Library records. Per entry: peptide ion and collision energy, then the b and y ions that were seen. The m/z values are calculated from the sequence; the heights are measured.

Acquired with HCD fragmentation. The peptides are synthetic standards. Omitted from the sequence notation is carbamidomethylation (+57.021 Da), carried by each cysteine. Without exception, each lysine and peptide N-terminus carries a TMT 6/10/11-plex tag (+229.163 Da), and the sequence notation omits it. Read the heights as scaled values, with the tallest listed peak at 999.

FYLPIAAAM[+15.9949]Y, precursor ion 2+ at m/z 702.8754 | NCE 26
182.081, 33 y(1)
329.117, 999 y(2)
377.239, 50 b(1)
400.154, 333 y(3)
471.191, 150 y(4)
540.302, 166 b(2)
542.228, 133 y(5)
653.386, 949 b(3)
750.439, 67 b(4)
752.365, 83 y(7)
863.523, 832 b(5)
934.560, 966 b(6)
1005.597, 899 b(7)
1076.634, 982 b(8)
1223.670, 33 b(9)

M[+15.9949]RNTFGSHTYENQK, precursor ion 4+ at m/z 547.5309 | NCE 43
267.157, 40 b(2)(2+)
376.276, 999 y(1)
383.535, 290 y(7)(3+)
392.864, 30 b(8)(3+)
426.547, 30 b(9)(3+)
476.747, 120 b(6)(2+)
504.334, 360 y(2)
506.269, 120 y(6)(2+)
520.263, 350 b(7)(2+)
574.799, 130 y(7)(2+)
588.793, 140 b(8)(2+)
618.377, 450 y(3)
747.420, 280 y(4)
910.483, 100 y(5)
1039.519, 40 b(7)

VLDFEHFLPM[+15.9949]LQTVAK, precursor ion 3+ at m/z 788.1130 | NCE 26
329.239, 20 b(1)
376.276, 130 y(1)
447.313, 350 y(2)
485.763, 490 b(6)(2+)
546.381, 180 y(3)
557.350, 90 b(3)
559.298, 739 b(7)(2+)
566.833, 999 y(8)(2+)
615.840, 739 b(8)(2+)
623.376, 120 y(9)(2+)
647.429, 300 y(4)
664.366, 30 b(9)(2+)
696.910, 20 y(10)(2+)
704.418, 10 b(4)
737.884, 140 b(10)(2+)
765.439, 30 y(11)(2+)
775.488, 200 y(5)
794.426, 150 b(11)(2+)
833.461, 120 b(5)
858.455, 170 b(12)(2+)
888.572, 110 y(6)
903.495, 40 y(13)(2+)
908.979, 70 b(13)(2+)
958.513, 50 b(14)(2+)
970.520, 100 b(6)
994.032, 30 b(15)(2+)
1017.550, 10 y(15)(2+)
1035.607, 30 y(7)
1117.588, 130 b(7)
1132.660, 400 y(8)
1230.672, 370 b(8)
1245.744, 40 y(9)
1392.812, 10 y(10)

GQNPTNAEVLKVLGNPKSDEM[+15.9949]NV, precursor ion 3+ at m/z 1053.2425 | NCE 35
287.192, 180 b(1)
379.165, 10 y(3)
415.250, 320 b(2)
529.293, 749 b(3)
626.346, 50 b(4)
727.394, 100 b(5)
805.967, 999 b(11)(2+)
855.501, 739 b(12)(2+)
912.043, 440 b(13)(2+)
940.554, 210 b(14)(2+)
953.029, 30 y(13)(2+)
997.575, 440 b(15)(2+)
1009.571, 30 y(14)(2+)
1041.516, 280 b(8)
1046.102, 20 b(16)(2+)
1059.106, 20 y(15)(2+)
1140.585, 140 b(9)
1164.577, 140 y(8)
1253.669, 120 b(10)
1278.620, 20 y(9)
1315.217, 40 y(20)(2+)
1325.760, 20 b(19)(2+)
1335.641, 80 y(10)
1390.281, 30 b(20)(2+)
1448.725, 50 y(11)
1547.794, 20 y(12)

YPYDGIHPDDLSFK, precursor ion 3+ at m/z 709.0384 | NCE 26
376.276, 200 y(1)
393.234, 200 b(1)
523.344, 210 y(2)
525.787, 500 y(7)(2+)
538.274, 999 b(7)(2+)
586.801, 40 b(8)(2+)
594.317, 310 y(8)(2+)
610.376, 330 y(3)
644.314, 120 b(9)(2+)
679.369, 579 y(10)(2+)
701.827, 380 b(10)(2+)
723.460, 240 y(4)
758.370, 130 b(11)(2+)
768.377, 470 b(4)
801.885, 50 b(12)(2+)
825.398, 160 b(5)
838.487, 120 y(5)
866.941, 100 y(13)(2+)
938.482, 509 b(6)
953.514, 80 y(6)
1050.567, 649 y(7)
1075.541, 160 b(7)

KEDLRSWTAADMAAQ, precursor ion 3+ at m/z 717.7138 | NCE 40
147.076, 559 y(1)
218.114, 230 y(2)
289.151, 20 y(3)
358.739, 10 b(2)(2+)
416.252, 140 b(3)(2+)
550.845, 40 b(5)(2+)
587.428, 40 b(1)
687.401, 20 b(7)(2+)
716.471, 30 b(2)
737.925, 40 b(8)(2+)
773.443, 60 b(9)(2+)
808.962, 80 b(10)(2+)
831.498, 290 b(3)
866.475, 999 b(11)(2+)
931.995, 100 b(12)(2+)
967.514, 40 b(13)(2+)

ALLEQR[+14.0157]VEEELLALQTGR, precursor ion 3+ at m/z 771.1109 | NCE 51
175.119, 470 y(1)
232.140, 180 y(2)
301.207, 879 b(1)
333.188, 140 y(3)
414.291, 999 b(2)
461.247, 80 y(4)
477.800, 30 b(6)(2+)
527.375, 500 b(3)
574.331, 60 y(5)
591.856, 80 b(8)(2+)
645.368, 110 y(6)
656.418, 360 b(4)
720.898, 230 b(10)(2+)
758.452, 70 y(7)
777.440, 50 b(11)(2+)
784.477, 90 b(5)
871.536, 60 y(8)
1000.579, 40 y(9)
1129.621, 30 y(10)
1258.664, 50 y(11)
1440.790, 20 b(10)

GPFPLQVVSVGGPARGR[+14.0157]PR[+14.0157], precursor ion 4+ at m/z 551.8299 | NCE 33
286.187, 10 y(2)
287.192, 30 b(1)
379.892, 10 y(11)(3+)
384.244, 20 b(2)
412.914, 70 y(12)(3+)
445.937, 40 y(13)(3+)
447.773, 30 y(8)(2+)
476.283, 190 y(9)(2+)
488.623, 20 y(14)(3+)
525.818, 170 y(10)(2+)
526.318, 90 y(15)(3+)
531.313, 999 b(3)
558.669, 30 y(16)(3+)
569.334, 759 y(11)(2+)
618.868, 759 y(12)(2+)
640.377, 20 b(17)(3+)
668.402, 480 y(13)(2+)
732.431, 320 y(14)(2+)
741.450, 230 b(5)
788.973, 60 y(15)(2+)
837.500, 10 y(16)(2+)
869.508, 150 b(6)
968.577, 40 b(7)

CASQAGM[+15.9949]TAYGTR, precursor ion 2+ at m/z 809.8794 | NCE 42
175.119, 799 y(1)
276.167, 80 y(2)
333.188, 180 y(3)
390.201, 829 b(1)
461.238, 370 b(2)
496.251, 180 y(4)
548.270, 470 b(3)
567.289, 999 y(5)
668.336, 230 y(6)
676.329, 849 b(4)
747.366, 460 b(5)
804.387, 559 b(6)

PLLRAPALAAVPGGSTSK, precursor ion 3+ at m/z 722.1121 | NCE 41
355.250, 90 b(4)(2+)
376.276, 370 y(1)
390.768, 30 b(5)(2+)
431.745, 160 y(7)(2+)
439.295, 20 b(6)(2+)
440.307, 80 b(2)
463.308, 340 y(2)
474.813, 120 b(7)(2+)
531.355, 390 b(8)(2+)
553.391, 170 b(3)
564.355, 170 y(3)
566.874, 999 b(9)(2+)
602.392, 669 b(10)(2+)
651.387, 130 y(4)
651.927, 100 b(11)(2+)
708.409, 190 y(5)
765.430, 470 y(6)
862.483, 739 y(7)
948.619, 40 b(7)
1061.703, 50 b(8)
1132.740, 80 b(9)
1203.777, 150 b(10)
1302.846, 40 b(11)

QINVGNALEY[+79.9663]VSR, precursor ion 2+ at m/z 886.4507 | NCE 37
175.119, 360 y(1)
262.151, 160 y(2)
358.229, 999 b(1)
361.219, 70 y(3)
471.313, 400 b(2)
585.356, 529 b(3)
604.249, 200 y(4)
684.424, 240 b(4)
733.292, 60 y(5)
741.446, 150 b(5)
855.489, 200 b(6)
917.413, 100 y(7)
926.526, 240 b(7)
1031.456, 50 y(8)
1039.610, 120 b(8)
1088.477, 280 y(9)
1168.652, 120 b(9)
1187.546, 110 y(10)
1301.589, 160 y(11)
1411.682, 40 b(10)
1414.673, 150 y(12)
1597.782, 60 b(12)

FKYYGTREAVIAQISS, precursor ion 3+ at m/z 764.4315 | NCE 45
106.050, 311 y(1)
193.082, 720 y(2)
367.752, 164 b(2)(2+)
377.239, 311 b(1)
449.284, 180 b(3)(2+)
530.815, 229 b(4)(2+)
559.326, 229 b(5)(2+)
587.825, 82 y(11)(2+)
609.850, 213 b(6)(2+)
618.346, 115 y(6)
687.900, 229 b(7)(2+)
734.497, 180 b(2)
752.422, 606 b(8)(2+)
787.940, 917 b(9)(2+)
788.451, 573 y(8)
837.474, 999 b(10)(2+)
894.016, 442 b(11)(2+)
897.560, 98 b(3)
929.535, 147 b(12)(2+)